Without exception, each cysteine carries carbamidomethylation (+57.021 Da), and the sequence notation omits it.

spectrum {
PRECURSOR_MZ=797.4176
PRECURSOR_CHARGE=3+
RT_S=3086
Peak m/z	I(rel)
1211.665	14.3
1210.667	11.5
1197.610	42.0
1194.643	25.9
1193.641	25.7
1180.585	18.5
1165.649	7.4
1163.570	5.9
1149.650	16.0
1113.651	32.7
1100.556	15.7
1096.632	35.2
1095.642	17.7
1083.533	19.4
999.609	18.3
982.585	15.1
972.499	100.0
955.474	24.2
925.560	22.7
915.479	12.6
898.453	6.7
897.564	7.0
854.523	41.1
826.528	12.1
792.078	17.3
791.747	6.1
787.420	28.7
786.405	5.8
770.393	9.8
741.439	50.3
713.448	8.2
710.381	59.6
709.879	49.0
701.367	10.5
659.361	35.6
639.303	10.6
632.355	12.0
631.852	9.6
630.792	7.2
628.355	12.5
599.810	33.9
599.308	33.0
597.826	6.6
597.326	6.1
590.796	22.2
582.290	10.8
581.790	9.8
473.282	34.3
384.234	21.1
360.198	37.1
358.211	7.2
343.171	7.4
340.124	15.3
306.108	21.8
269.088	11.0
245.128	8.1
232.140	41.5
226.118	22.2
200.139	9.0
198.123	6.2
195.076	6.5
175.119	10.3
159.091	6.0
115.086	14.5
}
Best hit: NLRPFLLAGNN(-nh3)PQGQQWLQGR - low; NLRPFLIAGNN(-nh3)PQGQQWLQGR - low
The sequence fits with Ile and with Leu.
Identified fragments, assuming the first: 159.091 immonium W, 175.119 y1+, 195.076 internal N(-nh3)P, 198.123 internal PQ-CO, 200.139 a2+, 226.118 internal PQ, 232.140 y2+, 245.128 internal PF, 269.088 internal GNN(-nh3), 340.124 internal AGNN(-nh3), 343.171 y3-NH3+, 358.211 internal PFL, 360.198 y3+, 384.234 b3+, 473.282 y4+, 590.796 y10-NH3++, 597.326 b11++, 597.826 b11++ M+1, 599.308 y10++, 599.810 y10++ M+1, 628.355 b5+, 639.303 y11-NH3++, 659.361 y5+, 701.367 b13-NH3++, 709.879 b13++, 710.381 b13++ M+1, 713.448 a6+, 741.439 b6+, 770.393 y6-NH3+, 787.420 y6+, 791.747 precursor-NH3+++, 826.528 a7+, 854.523 b7+, 897.564 a8+, 898.453 y7-NH3+, 915.479 y7+, 925.560 b8+, 972.499 y8+, 982.585 b9+, 1083.533 y9-NH3+, 1096.632 b10+, 1100.556 y9+, 1165.649 a11+, 1180.585 y10-NH3+, 1193.641 b11+, 1194.643 b11+ M+1, 1197.610 y10+

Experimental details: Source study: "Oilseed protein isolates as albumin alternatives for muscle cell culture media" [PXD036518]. Sample details: organism: Brassica napus; material: rapeseed protein isolate; extract: alkaline extraction, acid precipitation, soluble at pH 7.2, ultrafiltration 3 kDa. Digested with trypsin. Instrument used: Orbitrap Exploris 480. Fragmentation used: HCD.